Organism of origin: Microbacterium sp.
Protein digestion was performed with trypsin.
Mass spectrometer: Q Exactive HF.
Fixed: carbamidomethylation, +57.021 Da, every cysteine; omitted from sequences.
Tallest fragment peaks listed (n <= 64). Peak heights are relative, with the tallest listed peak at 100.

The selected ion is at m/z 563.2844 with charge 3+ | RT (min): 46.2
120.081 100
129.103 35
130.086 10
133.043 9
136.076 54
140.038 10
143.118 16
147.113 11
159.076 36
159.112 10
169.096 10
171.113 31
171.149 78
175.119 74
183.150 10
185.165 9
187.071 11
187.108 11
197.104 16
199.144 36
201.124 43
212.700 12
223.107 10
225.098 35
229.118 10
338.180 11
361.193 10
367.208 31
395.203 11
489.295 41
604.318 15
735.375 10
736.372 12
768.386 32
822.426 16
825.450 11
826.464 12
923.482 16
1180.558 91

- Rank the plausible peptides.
  LGLSHPCTAFDKWR
Match confidence: 0.99

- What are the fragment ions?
  120.081 (imm. F), 1180.558 (y(9)+), 175.119 (y(1)+), 201.124 (int. LS), 489.295 (y(3)+), 225.098 (int. SH), 171.113 (b(2)+), 143.118 (a(2)+), 822.426 (y(6)+), 923.482 (y(7)+), 197.104 (int. SH-CO), 604.318 (y(4)+), 338.180 (int. LSH), 395.203 (int. GLSH), 361.193 (y(2)+), 133.043 (imm. C(cam))

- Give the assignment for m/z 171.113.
  The ion at m/z 171.113 is b(2)+, corresponding to the first 2 residues (LG), charge 1+.

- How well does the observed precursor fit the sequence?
  The expected m/z is 563.2840, making the error +0.8 ppm.

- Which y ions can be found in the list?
  y1, y2, y3, y4, y6, y7 and y9.